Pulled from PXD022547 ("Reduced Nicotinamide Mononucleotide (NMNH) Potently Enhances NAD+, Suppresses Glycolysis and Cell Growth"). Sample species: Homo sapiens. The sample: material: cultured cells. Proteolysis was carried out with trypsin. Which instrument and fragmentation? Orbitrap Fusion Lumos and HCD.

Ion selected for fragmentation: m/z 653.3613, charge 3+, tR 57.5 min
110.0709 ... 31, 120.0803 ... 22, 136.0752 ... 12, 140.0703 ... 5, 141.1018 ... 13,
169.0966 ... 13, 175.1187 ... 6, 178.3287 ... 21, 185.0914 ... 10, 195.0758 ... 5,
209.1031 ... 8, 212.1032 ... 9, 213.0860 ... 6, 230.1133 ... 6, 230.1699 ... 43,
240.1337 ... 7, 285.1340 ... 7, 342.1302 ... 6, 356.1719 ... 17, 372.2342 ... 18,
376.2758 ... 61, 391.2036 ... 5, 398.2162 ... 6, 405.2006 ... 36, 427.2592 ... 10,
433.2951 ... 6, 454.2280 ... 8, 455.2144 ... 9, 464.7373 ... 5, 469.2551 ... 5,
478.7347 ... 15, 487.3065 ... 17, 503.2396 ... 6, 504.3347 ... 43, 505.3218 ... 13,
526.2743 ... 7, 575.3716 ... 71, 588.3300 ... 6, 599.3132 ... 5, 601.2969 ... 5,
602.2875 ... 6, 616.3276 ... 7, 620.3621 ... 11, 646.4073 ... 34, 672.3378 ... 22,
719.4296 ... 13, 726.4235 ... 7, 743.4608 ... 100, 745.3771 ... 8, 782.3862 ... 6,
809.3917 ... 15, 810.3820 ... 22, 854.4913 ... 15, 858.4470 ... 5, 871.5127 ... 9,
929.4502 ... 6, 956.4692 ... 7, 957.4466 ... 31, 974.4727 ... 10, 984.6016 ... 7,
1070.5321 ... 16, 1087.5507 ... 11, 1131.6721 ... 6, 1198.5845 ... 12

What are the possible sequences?
QTELFAHFIQPAAQK[TMT6plex]
How sure: high, 99%

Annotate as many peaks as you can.
imm H at 110.0709 | imm F at 120.0803 | internal PA-CO at 141.1018 | internal PA at 169.0966 | internal AH at 209.1031 | b2-H2O at 212.1032 | b2-NH3 at 213.0860 | b2 at 230.1133 | tag ion at 230.1699 | internal PAA at 240.1337 | internal HF at 285.1340 | b3-NH3 at 342.1302 | internal FAH at 356.1719 | y5^2+ at 372.2342 | y1 at 376.2758 | internal HFI at 398.2162 | b7-H2O^2+ at 405.2006 | b4-H2O at 454.2280 | b4-NH3 at 455.2144 | internal LFAH at 469.2551 | b8-H2O^2+ at 478.7347 | y2-NH3 at 487.3065 | internal FAHF at 503.2396 | y2 at 504.3347 | internal HFIQ at 526.2743 | y3 at 575.3716 | b5-H2O at 601.2969 | b5-NH3 at 602.2875 | y4 at 646.4073 | b6-H2O at 672.3378 | y5 at 743.4608 | b7-H2O at 809.3917 | b7-NH3 at 810.3820 | y6-NH3 at 854.4913 | y6 at 871.5127 | b8-H2O at 956.4692 | b8-NH3 at 957.4466 | b8 at 974.4727 | y7 at 984.6016 | b9-NH3 at 1070.5321 | b9 at 1087.5507 | y8 at 1131.6721 | b10-NH3 at 1198.5845

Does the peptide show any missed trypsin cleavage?
There are none.

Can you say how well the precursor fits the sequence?
Calculated m/z: 653.3614; error: -0.2 ppm.

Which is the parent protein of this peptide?
SWI/SNF-related matrix-associated actin-dependent regulator of chromatin subfamily A member 5 (SMARCA5, O60264), residues 98 to 112.

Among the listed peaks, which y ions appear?
y1, y2, y3, y4, y5, y6, y7 and y8.